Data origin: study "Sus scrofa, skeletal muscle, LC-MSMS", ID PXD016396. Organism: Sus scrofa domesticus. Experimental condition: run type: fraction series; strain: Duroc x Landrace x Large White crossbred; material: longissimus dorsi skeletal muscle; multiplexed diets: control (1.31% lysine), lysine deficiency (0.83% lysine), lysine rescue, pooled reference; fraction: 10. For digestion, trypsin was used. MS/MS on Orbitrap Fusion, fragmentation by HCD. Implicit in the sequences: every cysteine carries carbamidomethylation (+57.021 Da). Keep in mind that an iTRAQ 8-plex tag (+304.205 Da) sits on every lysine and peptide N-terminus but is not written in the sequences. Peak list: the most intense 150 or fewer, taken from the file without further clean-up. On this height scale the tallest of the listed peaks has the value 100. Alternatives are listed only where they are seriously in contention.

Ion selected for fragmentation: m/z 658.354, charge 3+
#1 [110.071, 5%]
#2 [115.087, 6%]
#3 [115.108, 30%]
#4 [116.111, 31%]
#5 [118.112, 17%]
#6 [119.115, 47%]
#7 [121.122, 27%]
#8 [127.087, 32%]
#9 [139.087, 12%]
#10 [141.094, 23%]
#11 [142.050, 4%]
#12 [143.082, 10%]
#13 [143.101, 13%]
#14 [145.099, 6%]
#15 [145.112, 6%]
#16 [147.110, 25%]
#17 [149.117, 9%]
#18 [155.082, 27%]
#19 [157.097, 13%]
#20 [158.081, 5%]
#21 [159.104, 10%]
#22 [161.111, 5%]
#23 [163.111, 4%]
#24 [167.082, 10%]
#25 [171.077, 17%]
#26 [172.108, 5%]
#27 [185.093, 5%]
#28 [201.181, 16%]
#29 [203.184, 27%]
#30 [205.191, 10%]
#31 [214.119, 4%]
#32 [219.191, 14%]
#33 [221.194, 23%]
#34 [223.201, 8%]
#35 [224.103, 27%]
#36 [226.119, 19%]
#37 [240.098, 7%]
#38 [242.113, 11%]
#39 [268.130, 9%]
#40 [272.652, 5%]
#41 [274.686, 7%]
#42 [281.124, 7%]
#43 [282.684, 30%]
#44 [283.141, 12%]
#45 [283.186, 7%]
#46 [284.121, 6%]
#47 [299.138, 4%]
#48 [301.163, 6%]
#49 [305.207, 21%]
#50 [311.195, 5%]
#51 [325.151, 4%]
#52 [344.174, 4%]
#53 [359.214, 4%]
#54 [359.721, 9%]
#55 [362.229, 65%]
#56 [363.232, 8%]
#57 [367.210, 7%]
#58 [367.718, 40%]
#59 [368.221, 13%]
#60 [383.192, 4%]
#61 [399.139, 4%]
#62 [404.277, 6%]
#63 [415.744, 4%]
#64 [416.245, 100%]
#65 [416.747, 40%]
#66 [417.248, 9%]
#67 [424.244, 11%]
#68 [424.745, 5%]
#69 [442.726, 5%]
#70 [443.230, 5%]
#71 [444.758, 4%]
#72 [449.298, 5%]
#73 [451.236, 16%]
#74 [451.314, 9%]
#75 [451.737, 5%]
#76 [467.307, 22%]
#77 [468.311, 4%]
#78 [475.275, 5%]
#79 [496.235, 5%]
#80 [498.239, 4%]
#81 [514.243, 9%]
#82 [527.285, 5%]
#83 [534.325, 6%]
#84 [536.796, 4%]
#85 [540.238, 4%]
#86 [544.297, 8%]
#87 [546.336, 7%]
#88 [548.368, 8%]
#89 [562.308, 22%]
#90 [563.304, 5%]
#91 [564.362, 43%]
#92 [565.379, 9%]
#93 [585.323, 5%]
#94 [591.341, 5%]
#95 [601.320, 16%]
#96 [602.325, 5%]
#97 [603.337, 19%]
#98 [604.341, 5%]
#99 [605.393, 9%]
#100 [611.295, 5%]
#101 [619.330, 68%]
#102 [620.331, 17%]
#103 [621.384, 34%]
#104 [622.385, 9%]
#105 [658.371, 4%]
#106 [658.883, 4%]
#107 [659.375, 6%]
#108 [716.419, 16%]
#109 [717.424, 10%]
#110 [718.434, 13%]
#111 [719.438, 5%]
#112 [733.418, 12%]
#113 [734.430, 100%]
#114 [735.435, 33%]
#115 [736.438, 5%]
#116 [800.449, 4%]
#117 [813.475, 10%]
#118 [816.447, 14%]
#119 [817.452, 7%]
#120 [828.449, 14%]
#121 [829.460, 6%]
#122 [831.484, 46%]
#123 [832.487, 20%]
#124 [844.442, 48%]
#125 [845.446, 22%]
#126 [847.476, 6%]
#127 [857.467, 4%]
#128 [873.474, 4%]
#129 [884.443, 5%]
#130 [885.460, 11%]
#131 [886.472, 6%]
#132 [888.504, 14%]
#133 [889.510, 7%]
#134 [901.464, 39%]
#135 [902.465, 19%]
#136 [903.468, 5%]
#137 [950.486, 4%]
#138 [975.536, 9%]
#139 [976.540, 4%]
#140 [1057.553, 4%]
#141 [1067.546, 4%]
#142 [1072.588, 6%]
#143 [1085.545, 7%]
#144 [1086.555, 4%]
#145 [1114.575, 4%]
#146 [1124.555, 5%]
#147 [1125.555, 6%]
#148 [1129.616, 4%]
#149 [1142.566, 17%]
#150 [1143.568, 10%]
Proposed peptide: GP[+15.9949]SGPQGPSGPP[+15.9949]GP[+15.9949]K (0.75); alternatively something else (0.25)
Peaks accounted for: 115.108 tag reporter, 116.111 tag reporter, 118.112 tag reporter, 119.115 tag reporter, 121.122 tag reporter, 127.087 internal-GP-28, 143.082 internal-P[+15.9949]G-28, 155.082 internal-GP, 171.077 internal-P[+15.9949]G, 224.103 internal-SGP-18, 226.119 internal-PQ, 242.113 internal-SGP, 268.130 internal-GPP[+15.9949], 282.684 y2^2, 283.186 y2^2 13C, 284.121 internal-P[+15.9949]GP[+15.9949], 311.195 y3^2, 325.151 internal-GPP[+15.9949]G, 362.229 b1, 363.232 b1 13C, 367.718 y4^2, 368.221 y4^2 13C, 416.245 y5^2, 416.747 y5^2 13C, 417.248 y5^2 13C2, 444.758 y6^2, 451.314 y1, 475.275 b2, 536.796 y8^2, 540.238 internal-P[+15.9949]SGPQG, 544.297 b3-18, 562.308 b3, 564.362 y2, 601.320 b4-18, 602.325 b4-18 13C, 619.330 b4, 620.331 b4 13C, 621.384 y3, 622.385 y3 13C, 716.419 y4-18, 717.424 y4-18 13C, 734.430 y4, 735.435 y4 13C, 736.438 y4 13C2, 816.447 a6, 817.452 a6 13C, 831.484 y5, 832.487 y5 13C, 844.442 b6, 845.446 b6 13C, 884.443 b7-17, 888.504 y6, 889.510 y6 13C, 901.464 b7, 902.465 b7 13C, 903.468 b7 13C2, 975.536 y7, 976.540 y7 13C, 1057.553 a9, 1072.588 y8, 1085.545 b9, 1086.555 b9 13C, 1114.575 a10, 1124.555 b10-18, 1125.555 b10-18 13C, 1129.616 y9, 1142.566 b10, 1143.568 b10 13C